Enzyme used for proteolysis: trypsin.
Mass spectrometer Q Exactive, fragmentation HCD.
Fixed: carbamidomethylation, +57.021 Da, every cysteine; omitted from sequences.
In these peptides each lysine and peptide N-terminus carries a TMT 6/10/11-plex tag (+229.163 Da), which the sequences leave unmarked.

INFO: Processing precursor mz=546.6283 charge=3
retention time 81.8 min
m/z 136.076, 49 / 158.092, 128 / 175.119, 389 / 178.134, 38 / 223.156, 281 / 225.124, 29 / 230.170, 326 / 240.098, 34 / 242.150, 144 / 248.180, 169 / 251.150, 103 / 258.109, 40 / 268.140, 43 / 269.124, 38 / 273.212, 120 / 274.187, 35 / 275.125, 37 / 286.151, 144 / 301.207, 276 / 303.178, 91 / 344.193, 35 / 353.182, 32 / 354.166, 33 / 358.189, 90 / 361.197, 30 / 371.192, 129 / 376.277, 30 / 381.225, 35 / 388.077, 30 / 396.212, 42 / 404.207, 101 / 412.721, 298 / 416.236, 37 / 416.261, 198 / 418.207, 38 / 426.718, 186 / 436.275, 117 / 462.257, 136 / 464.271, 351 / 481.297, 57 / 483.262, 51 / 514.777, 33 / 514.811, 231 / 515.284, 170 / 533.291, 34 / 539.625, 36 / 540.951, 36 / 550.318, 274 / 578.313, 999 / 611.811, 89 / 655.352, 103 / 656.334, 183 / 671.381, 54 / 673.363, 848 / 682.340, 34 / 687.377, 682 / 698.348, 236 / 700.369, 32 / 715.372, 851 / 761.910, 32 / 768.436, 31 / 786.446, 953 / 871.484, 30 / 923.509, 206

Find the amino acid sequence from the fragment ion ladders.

The precursor appears at m/z 546.6283 with charge 3+; its neutral mass is 1636.863 Da.

The y series goes from the C-terminus, and its starting value is water plus a proton (19.018):
y1 175.119: +156.101 = R
y2 303.178: +128.059 = Q
y3 416.261: +113.083 = L/I
y5 673.363: +257.102 = a gap (could be A + W, or C(+57.02) + P, or E + Q, in either order)
y6 786.446: +113.083 = L/I
y7 923.509: +137.063 = H
From the last y ion to the intact peptide (MH+): 714.36 = a gap, not read here

From the N-terminus, the b series, with one proton (1.007) as its origin:
b1 301.207: +300.200 = A with the terminal +229.16
b2 464.271: +163.064 = Y
b3 578.313: +114.042 = N
b4 715.372: +137.059 = H

What the steps support is AYNHHL{257.102}LQR; they leave the rest open. L = Leu or Ile.

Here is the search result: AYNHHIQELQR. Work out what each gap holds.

Gap 257.102 -> QE (257.101)
Calculated mass 1636.864 Da; observed 1636.863 Da.

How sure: very strong
Annotation:
578.313 → b3
786.446 → y6
715.372 → b4
673.363 → y5
687.377 → a4
175.119 → y1
464.271 → b2
230.170 → cleaved tag
223.156 → internal HI-CO
301.207 → b1
550.318 → a3
698.348 → b4-NH3
923.509 → y7
416.261 → y3
426.718 → b5 2+
656.334 → y5-NH3
286.151 → y2-NH3
242.150 → internal IQ
462.257 → y7 2+
371.192 → internal IQE
158.092 → y1-NH3
273.212 → a1
436.275 → a2
251.150 → internal HI
655.352 → y5-H2O
303.178 → y2
358.189 → b4 2+
611.811 → b8 2+
483.262 → b6 2+
136.076 → imm Y
258.109 → internal QE
418.207 → b5-NH3 2+
275.125 → internal HH
540.951 → parent-NH3 3+
240.098 → internal QE-H2O
353.182 → internal IQE-H2O
768.436 → y6-H2O